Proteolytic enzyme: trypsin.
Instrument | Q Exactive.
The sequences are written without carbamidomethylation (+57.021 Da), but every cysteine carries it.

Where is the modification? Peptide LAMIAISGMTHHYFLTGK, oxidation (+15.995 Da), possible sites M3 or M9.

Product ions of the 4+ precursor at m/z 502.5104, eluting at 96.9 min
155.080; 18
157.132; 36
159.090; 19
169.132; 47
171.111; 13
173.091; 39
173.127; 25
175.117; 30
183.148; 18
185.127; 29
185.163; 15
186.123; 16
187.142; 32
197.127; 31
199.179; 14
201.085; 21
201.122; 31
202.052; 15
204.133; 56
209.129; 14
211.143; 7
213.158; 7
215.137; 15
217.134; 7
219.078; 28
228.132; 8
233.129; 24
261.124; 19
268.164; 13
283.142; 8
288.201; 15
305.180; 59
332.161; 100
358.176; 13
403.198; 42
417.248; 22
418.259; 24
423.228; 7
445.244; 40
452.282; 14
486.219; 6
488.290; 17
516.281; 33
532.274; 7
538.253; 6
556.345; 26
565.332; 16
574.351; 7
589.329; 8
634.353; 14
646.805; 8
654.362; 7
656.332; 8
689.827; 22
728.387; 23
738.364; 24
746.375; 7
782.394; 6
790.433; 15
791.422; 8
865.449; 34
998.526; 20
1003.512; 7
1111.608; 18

The position is M3, as in LAM[Oxidation]IAISGMTHHYFLTGK. Ion(s) b3 at 332.161, b4 at 445.244 and b5 at 516.281: match for M3, no match for M9.

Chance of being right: 99%
Peak annotations: [(204.13, "y2"), (305.18, "y3"), (418.26, "y4"), (565.33, "y5"), (728.39, "y6"), (865.45, "y7"), (689.83, "y12²⁺"), (746.38, "y13²⁺"), (185.13, "b2"), (332.16, "b3"), (445.24, "b4"), (516.28, "b5"), (186.12, "y2-H2O"), (201.12, "y4-NH3²⁺"), (268.16, "b3-CH4SO"), (452.28, "b5-CH4SO"), (157.13, "a2"), (417.25, "a4"), (488.29, "a5"), (403.20, "internal AM[Oxidation]IA")]